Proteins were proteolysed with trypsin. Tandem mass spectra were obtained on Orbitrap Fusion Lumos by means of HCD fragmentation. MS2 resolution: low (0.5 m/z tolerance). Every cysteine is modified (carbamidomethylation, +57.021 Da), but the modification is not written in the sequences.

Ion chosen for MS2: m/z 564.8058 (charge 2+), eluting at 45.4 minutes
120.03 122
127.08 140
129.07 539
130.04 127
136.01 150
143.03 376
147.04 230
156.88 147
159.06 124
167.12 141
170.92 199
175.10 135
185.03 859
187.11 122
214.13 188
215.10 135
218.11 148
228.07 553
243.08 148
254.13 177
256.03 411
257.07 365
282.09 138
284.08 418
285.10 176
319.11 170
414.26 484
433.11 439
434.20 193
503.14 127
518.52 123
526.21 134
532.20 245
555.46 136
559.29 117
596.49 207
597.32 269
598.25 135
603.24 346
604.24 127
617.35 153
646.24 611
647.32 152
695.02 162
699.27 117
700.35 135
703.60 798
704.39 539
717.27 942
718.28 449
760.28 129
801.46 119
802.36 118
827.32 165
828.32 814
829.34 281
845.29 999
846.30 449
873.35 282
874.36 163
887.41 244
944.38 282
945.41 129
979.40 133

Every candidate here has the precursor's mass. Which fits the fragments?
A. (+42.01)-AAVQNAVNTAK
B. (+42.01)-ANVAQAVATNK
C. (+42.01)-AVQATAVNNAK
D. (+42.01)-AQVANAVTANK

Candidate A, (+42.01)-AAVQNAVNTAK.

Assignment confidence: 99%
Assigned peaks: 129.07 is y(1)-18; 147.04 is y(1); 185.03 is b(2); 218.11 is y(2); 256.03 is a(3); 284.08 is b(3); 319.11 is y(3); 433.11 is y(4); 526.21 is b(5); 532.20 is y(5); 597.32 is b(6); 598.25 is b(6) isotope; 603.24 is y(6); 604.24 is y(6) isotope; 699.27 is y(7)-18; 717.27 is y(7); 718.28 is y(7) isotope; 827.32 is y(8)-18; 845.29 is y(8); 846.30 is y(8) isotope; 944.38 is y(9); 945.41 is y(9) isotope